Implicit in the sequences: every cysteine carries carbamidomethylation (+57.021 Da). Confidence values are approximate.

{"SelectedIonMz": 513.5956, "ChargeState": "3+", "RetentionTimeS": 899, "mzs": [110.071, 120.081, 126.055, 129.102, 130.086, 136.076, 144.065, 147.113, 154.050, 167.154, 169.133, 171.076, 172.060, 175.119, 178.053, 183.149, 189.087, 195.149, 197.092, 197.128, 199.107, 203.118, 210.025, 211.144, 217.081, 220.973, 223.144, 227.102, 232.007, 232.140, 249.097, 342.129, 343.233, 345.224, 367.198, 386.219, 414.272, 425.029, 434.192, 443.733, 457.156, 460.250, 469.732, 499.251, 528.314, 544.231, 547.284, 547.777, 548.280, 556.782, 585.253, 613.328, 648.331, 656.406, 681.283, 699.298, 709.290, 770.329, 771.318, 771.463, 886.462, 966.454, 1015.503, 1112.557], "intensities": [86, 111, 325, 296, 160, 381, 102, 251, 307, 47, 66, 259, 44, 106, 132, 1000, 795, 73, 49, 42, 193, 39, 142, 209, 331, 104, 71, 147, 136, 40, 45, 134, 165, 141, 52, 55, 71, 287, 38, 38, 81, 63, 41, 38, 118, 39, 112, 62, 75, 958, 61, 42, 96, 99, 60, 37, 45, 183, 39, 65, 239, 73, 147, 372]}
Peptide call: SEPIPEDDKNAPVK
Confidence: 0.99
Protein: Protein disulfide-isomerase (PF3D7_0827900, C0H4Y6); Protein positions: 344-357; Order not shown by the fragments: S1-E2, P12-V13
Fragment matches:
m/z 129.102: y1-H2O
m/z 130.086: y1-NH3
m/z 147.113: y1
m/z 189.087: a2
m/z 217.081: b2
m/z 342.129: PED internal
m/z 343.233: y3
m/z 386.219: y7(2+)
m/z 414.272: y4
m/z 443.733: y8(2+)
m/z 457.156: PEDD internal
m/z 499.251: y9-H2O(2+)
m/z 528.314: y5
m/z 547.777: y10-H2O(2+)
m/z 548.280: y10-H2O(2+) 13C
m/z 556.782: y10(2+)
m/z 585.253: PEDDK internal
m/z 613.328: y11(2+)
m/z 656.406: y6
m/z 886.462: y8
m/z 1015.503: y9
m/z 1112.557: y10

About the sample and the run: Sample: Plasmodium falciparum 3D7. Digestion: trypsin. The instrument was Q Exactive HF, and the fragmentation method was HCD.